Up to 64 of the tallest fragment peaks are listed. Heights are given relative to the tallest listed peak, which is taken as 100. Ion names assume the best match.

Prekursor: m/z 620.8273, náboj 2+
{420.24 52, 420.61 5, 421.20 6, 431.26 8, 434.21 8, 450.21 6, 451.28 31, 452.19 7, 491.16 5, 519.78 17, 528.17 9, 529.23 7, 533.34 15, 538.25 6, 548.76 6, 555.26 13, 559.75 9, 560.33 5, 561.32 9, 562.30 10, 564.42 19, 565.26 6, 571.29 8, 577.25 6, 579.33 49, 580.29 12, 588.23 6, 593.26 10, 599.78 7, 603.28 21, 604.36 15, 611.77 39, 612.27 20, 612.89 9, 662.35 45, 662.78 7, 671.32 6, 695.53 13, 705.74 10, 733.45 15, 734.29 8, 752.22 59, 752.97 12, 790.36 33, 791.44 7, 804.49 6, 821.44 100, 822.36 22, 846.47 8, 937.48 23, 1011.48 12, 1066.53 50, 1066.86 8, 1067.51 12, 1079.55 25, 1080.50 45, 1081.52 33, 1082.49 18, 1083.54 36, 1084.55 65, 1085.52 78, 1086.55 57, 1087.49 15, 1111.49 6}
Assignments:
b1+ 420.24
y3-NH3+ 434.21
y3+ 451.28
y3+ isotope 452.19
b2+ 533.34
y4-H2O+ 561.32
y4-NH3+ 562.30
y4+ 579.33
y4+ isotope 580.29
p-H2O++ 611.77
b3+ 662.35
b4+ 790.36
b4+ isotope 791.44
y6+ 821.44
y6+ isotope 822.36
b5+ 937.48
b6+ 1066.53
Best candidate: (+304.21)-DLEQFER
Estimated probability: 99%
Other possibilities: -
Monoisotopic mass: 1239.6420 Da | Precursor mass error: -1.6 ppm | Protein: Dynamin-binding protein (DNMBP, Q6XZF7) | Position in protein: 1076-1082 | Organism: Homo sapiens | Neutral mass: 1239.640 Da | Residues the ladder does not order: none

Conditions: Sample organism: Homo sapiens. Sample conditions: strain: Ramos; material: cells; extract: streptavidin enrichment of probe-labelled proteins (protein-directed ABPP); method: TMT multiplex, MS3, Orbitrap; multiplexed conditions: DMSO or competitors FWG-1A, FWG-1B, FWG-2A, FWG-2B (50 µM, 3 h) followed by alkyne probes FWG-3A, FWG-3B, FWG-4A, FWG-4B (10 µM, 1 h); fraction: 04. enzyme=trypsin. Fragmentation was carried out by CID. MS2 resolution: low (0.5 m/z tolerance).